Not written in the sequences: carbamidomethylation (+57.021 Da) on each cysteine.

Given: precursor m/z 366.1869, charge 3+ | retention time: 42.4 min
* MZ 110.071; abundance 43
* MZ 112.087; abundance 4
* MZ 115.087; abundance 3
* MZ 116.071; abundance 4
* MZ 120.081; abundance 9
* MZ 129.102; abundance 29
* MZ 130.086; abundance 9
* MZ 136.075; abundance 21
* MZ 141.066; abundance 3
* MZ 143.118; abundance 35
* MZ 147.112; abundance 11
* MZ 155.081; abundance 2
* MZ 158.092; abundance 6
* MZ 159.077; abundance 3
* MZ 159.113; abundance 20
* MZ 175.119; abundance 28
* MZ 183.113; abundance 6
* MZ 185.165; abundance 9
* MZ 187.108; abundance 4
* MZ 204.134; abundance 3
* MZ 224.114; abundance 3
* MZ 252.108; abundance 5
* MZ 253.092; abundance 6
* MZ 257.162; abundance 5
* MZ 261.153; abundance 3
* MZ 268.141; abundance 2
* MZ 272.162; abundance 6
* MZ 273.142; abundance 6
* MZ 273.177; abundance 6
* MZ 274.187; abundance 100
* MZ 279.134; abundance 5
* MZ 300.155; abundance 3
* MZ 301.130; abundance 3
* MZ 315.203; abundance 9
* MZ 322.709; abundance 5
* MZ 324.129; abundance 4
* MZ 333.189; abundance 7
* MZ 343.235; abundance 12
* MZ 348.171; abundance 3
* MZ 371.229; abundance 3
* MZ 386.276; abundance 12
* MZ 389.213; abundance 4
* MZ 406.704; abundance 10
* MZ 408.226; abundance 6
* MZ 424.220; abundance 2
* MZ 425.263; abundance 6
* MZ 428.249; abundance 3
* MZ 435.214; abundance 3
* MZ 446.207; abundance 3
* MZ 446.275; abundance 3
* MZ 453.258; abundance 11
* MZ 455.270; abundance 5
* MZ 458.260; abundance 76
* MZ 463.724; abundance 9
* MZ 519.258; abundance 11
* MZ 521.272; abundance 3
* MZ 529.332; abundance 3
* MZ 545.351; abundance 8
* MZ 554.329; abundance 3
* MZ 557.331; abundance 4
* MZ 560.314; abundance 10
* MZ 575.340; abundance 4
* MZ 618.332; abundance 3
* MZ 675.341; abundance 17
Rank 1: GIGGHDNISAR (99%)
Modified residues: none; Elemental formula: C44H73N17O16; Share of listed intensity explained: 28%; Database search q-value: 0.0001; Protein: Regulator of MON1-CCZ1 complex (Rmc1, Q8VC42); Protein positions: 584-594; Taxon: Mus musculus; Observed mass: 1095.539 Da; Stretches of unproven order: G1-I2, S9-A10
Assignments: 110.07: imm(H); 112.09: imm(R-17); 143.12: a2; 158.09: y1-17; 175.12: y1; 252.11: GGH internal; 272.16: ISA internal; 333.19: y3; 406.70: y7^2; 435.21: y8^2; 446.28: y4; 463.72: y9^2; 560.31: y5; 675.34: y6

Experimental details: Sample: Mus musculus. The protease here was trypsin. Instrument used: Orbitrap Exploris 480. Fragmentation used: HCD.